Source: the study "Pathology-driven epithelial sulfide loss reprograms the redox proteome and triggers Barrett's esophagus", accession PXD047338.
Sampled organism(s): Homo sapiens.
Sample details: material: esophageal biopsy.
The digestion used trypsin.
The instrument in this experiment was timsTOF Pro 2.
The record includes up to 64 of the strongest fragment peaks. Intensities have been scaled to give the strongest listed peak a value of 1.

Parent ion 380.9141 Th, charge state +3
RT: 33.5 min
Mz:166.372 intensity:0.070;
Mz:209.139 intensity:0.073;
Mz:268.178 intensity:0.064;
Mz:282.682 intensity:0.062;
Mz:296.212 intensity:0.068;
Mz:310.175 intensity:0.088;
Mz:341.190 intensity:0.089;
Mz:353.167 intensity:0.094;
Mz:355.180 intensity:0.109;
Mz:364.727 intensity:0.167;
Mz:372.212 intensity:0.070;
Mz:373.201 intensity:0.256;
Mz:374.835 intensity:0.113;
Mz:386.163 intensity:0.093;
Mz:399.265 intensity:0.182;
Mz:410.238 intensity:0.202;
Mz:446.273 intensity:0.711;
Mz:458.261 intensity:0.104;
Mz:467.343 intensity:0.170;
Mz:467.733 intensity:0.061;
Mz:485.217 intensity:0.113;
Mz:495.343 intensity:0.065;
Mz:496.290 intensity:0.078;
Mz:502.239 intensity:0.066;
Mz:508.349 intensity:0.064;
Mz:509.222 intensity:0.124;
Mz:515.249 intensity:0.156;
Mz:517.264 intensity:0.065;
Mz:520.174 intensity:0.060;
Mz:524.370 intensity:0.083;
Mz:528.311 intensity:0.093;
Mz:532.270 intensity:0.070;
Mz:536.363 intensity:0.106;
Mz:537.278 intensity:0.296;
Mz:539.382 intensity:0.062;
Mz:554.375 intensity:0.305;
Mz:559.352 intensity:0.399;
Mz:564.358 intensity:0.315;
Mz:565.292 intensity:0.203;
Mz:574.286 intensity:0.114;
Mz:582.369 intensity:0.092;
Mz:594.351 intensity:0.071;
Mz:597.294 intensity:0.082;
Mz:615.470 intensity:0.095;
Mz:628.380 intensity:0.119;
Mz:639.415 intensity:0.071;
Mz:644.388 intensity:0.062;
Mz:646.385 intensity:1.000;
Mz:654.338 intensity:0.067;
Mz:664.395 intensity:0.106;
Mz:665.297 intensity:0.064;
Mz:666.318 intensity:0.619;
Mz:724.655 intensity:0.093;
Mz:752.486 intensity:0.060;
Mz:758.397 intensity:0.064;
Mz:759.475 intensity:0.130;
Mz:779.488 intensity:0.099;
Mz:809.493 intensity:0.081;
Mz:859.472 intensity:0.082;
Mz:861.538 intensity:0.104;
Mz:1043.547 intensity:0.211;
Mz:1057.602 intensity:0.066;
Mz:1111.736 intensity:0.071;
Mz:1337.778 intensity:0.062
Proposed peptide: RKPLSLGITR
Confidence in the match: almost certain, 99%
Elemental formula: C50H93N17O13; Theoretical neutral mass: 1139.7139 Da; Mass error: +5.8 ppm; Bonds covered: 5 of 9; From protein: NACHT, LRR and PYD domains-containing protein 2 (NLRP2, Q9NX02); Position in protein: 103-112; Stretches of unproven order: R1-P3, I8-R10
Fragment ions: {"446.273": "y4", "559.352": "y5 +L", "646.385": "y6 +S", "759.475": "y7 +L", "495.343": "b4", "582.369": "b5 +S", "752.486": "b7 +LG", "628.380": "y6-H2O", "268.178": "b2-NH3", "564.358": "b5-H2O", "282.682": "b5-H2O 2+", "467.343": "a4", "554.375": "a5"}